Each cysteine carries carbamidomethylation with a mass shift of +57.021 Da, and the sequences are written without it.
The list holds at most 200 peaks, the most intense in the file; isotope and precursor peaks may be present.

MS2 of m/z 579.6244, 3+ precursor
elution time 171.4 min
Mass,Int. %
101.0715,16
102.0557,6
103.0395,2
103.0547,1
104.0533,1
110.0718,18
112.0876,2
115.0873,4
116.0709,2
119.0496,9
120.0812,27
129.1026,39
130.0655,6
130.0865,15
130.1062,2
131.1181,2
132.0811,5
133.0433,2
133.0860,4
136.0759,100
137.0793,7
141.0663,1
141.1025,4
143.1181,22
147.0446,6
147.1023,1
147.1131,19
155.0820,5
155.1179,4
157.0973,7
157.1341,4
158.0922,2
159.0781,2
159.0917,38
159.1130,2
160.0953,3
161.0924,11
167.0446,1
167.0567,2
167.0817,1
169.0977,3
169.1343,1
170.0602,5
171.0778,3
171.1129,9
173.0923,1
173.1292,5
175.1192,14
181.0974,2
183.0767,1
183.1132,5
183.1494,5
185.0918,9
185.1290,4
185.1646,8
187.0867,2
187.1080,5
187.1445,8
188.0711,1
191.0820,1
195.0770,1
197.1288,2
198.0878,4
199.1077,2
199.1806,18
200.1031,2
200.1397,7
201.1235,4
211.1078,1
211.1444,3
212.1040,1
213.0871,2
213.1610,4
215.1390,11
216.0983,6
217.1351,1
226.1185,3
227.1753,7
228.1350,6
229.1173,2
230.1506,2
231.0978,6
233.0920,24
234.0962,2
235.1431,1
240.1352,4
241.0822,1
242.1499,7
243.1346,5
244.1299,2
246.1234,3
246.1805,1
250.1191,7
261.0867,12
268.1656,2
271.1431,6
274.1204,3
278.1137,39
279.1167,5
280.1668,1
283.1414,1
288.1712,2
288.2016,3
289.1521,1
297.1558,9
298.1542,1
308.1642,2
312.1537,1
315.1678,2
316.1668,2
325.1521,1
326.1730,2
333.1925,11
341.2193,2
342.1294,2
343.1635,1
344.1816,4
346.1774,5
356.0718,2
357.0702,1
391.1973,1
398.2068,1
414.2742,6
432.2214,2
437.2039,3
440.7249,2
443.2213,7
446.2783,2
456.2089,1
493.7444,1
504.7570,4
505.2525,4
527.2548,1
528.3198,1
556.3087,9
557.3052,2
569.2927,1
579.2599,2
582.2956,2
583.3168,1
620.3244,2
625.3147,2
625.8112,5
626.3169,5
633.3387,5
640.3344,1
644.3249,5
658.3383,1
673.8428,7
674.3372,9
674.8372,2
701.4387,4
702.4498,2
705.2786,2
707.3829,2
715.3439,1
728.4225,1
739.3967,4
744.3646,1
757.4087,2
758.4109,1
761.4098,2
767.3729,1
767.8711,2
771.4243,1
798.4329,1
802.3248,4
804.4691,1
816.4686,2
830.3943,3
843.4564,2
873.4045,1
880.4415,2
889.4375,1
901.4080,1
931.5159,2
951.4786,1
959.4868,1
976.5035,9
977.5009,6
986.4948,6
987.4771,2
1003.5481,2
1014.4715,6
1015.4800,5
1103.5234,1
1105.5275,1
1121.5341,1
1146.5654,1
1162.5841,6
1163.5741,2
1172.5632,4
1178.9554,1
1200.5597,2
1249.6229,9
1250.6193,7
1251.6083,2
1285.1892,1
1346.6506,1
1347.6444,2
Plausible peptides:
* YNLPSWCDRVLWK (very high, 99%)
Molecular formula: C81H117N21O20S
Calculated monoisotopic mass: 1735.8504 Da
Precursor error: +0.5 ppm
Matched intensity: 36%
Interpreted peaks: 136.0759 -> imm. Y, 278.1137 -> b2+, 129.1026 -> y1-H2O+, 159.0917 -> imm. W, 147.1131 -> y1+, 130.0865 -> y1-NH3+, 261.0867 -> b2-NH3+, 333.1925 -> y2+, 1249.6229 -> y9+, 976.5035 -> y7+, 137.0793 -> imm. Y isotope, 673.8428 -> y10++, 250.1191 -> a2+, 1250.6193 -> y9+ isotope, 1162.5841 -> y8+, 977.5009 -> y7+ isotope, 279.1167 -> b2+ isotope, 701.4387 -> y5+, 160.0953 -> imm. W isotope, 625.3147 -> y9++, 130.1062 -> y1-H2O+ isotope, 816.4686 -> y6+, 316.1668 -> y2-NH3+, 112.0876 -> imm. R-NH3, 446.2783 -> y3+, 1347.6444 -> y10+ isotope, 133.0433 -> imm. C(cam), 1346.6506 -> y10+, 959.4868 -> y7-NH3+, 528.3198 -> y4-NH3+, 391.1973 -> b3+

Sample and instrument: The sample originates from Homo sapiens. Sample conditions: material: peripheral blood mononuclear cells; treatment: inflammatory stimulation; extract: cytoplasmic protein fraction; method: Q Exactive, shotgun LC-MS/MS. enzyme=trypsin. Fragmentation | HCD.